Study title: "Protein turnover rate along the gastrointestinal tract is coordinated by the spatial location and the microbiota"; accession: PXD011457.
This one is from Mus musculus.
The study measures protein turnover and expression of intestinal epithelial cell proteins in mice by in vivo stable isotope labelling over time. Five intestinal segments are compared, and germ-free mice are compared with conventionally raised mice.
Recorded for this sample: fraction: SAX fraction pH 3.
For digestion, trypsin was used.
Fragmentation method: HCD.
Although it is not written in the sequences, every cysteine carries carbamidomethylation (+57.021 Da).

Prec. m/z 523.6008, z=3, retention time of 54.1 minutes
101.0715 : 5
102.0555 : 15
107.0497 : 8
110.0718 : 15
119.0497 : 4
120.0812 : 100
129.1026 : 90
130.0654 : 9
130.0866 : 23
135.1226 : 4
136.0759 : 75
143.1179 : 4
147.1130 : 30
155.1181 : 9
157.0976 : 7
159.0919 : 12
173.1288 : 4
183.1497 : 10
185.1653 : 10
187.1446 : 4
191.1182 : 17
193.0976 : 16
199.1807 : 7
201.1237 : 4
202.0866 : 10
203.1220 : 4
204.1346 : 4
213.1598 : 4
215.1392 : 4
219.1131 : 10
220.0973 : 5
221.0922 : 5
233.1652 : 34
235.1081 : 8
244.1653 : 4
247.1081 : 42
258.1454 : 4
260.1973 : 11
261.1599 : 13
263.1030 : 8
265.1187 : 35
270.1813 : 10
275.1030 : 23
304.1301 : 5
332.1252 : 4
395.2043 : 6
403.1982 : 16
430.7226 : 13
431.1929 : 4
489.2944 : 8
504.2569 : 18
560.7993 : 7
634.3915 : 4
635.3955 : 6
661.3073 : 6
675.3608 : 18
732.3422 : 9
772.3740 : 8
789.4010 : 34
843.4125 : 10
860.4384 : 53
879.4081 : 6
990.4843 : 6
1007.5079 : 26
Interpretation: EYGVIFANGERWK
P(correct): 0.99
Theoretical neutral mass: 1567.7783 Da; Intensity explained: 76%; Backbone bonds with an ion: 7 of 12; Organism: Mus musculus; Neutral mass: 1567.781 Da; Order taken from the database: E1-V4, G9-E10, R11-W12
Identified fragments: a1 102.0555 | imm(F) 120.0812 | y1-H2O 129.1026 | y1-NH3 130.0866 | imm(Y) 136.0759 | y1 147.1130 | int. GV 157.0976 | imm(W) 159.0919 | int. VI-CO 185.1653 | int. FA-CO 191.1182 | int. YG-CO 193.0976 | int. VI 213.1598 | int. FA 219.1131 | int. YG 221.0922 | int. IF-CO 233.1652 | int. IF 261.1599 | a2 265.1187 | int. GVI 270.1813 | b2-H2O 275.1030 | b3-H2O 332.1252 | y6(2+) 395.2043 | y7(2+) 430.7226 | b4-H2O 431.1929 | y3 489.2944 | y8(2+) 504.2569 | y9(2+) 560.7993 | y5 675.3608 | y6-NH3 772.3740 | y6 789.4010 | y7-NH3 843.4125 | y7 860.4384 | y8-NH3 990.4843 | y8 1007.5079